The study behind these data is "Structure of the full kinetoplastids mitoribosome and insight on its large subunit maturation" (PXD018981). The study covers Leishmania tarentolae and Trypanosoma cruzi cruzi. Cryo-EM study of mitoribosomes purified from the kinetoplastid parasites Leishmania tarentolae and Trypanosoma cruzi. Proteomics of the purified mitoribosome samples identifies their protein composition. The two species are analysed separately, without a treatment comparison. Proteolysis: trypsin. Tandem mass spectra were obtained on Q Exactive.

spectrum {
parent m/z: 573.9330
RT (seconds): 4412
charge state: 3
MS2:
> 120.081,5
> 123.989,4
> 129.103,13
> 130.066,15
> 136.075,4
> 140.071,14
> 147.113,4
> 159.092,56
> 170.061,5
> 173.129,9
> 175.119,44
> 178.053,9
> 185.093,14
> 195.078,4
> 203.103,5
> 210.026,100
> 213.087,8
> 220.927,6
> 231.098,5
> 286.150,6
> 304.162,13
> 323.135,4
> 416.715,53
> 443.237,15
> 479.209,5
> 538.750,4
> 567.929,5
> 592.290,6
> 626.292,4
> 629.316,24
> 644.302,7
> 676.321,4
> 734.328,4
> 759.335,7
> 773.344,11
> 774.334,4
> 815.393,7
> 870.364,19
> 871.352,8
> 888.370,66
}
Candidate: ETQREEDWWRER [0.99]
Modifications: none
Formula: C73H106N24O25
Monoisotopic mass: 1718.7761 Da
Precursor mass error: +0.6 ppm
Bond coverage: 6 of 11
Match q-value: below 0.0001
Organism: Leishmania tarentolae
Precursor neutral mass: 1718.777 Da
Order taken from the database: E1-T2, Q3-E5, W8-R10
Fragment ions:
y1 +R: 175.119
y2 +E: 304.162
y5^2+ +WWR: 416.715
y7^2+ +ED: 538.750
b2 +ET: 231.098
b5 +QRE: 644.302
b6 +E: 773.344
b7 +D: 888.370
y2-H2O: 286.150
y3-NH3: 443.237
y4-NH3: 629.316
y5-NH3: 815.393
b2-H2O: 213.087
b5-H2O: 626.292
b7-H2O: 870.364
b7-NH3: 871.352
a2: 203.103
prec-H2O^3+: 567.929
immonium W: 159.092